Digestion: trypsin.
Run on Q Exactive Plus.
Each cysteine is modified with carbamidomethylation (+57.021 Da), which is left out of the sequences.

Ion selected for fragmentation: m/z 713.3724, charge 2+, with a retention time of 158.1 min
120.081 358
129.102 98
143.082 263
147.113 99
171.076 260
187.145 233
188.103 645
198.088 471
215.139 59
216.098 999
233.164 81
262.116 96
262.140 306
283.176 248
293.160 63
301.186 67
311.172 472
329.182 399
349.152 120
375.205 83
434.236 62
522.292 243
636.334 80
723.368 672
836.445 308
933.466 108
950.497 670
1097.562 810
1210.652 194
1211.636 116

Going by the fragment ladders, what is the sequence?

The uncharged mass of the precursor at m/z 713.3724 (2+) is 1424.730 Da.

The y-ion series, read from the C-terminus, with a start of 19.018 (water plus a proton):
y1 147.113: +128.095 = K
y2 262.140: +115.027 = D
y4 522.292: +260.152 = tentatively F + L/I, order unknown
y5 636.334: +114.042 = N
y6 723.368: +87.034 = S
y7 836.445: +113.077 = L/I
y8 950.497: +114.052 = N
y9 1097.562: +147.065 = F
y10 1210.652: +113.090 = L/I
The whole peptide (MH+) lies 215.09 above the last y ion, matching tentatively N + T, or Q + S, order unknown

Here is the b series, read from the N-terminus and starting from a proton (1.007):
b2 216.098: +215.091 = tentatively N + T, or Q + S, order unknown
b3 329.182: +113.084 = L/I

Putting the steps together: <215.091>LFNLSN<260.152>DK. This is not a full sequence. Leu and Ile weigh the same, so both are written L.

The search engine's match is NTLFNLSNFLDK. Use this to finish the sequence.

- NT: calculated 215.091, observed 215.091
- FL: calculated 260.152, observed 260.152
Calculated mass 1424.730 Da; observed 1424.730 Da.

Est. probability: 0.99
Assigned peaks: 120.08 imm. F | 129.10 y(1)-H2O+ | 147.11 y(1)+ | 187.15 int(TL-CO) | 188.10 a(2)+ | 198.09 b(2)-H2O+ | 215.14 int(TL) | 216.10 b(2)+ | 262.14 y(2)+ | 301.19 a(3)+ | 311.17 b(3)-H2O+ | 329.18 b(3)+ | 349.15 int(SNF) | 375.21 int(LFN) | 522.29 y(4)+ | 636.33 y(5)+ | 723.37 y(6)+ | 836.45 y(7)+ | 933.47 y(8)-NH3+ | 950.50 y(8)+ | 1097.56 y(9)+ | 1210.65 y(10)+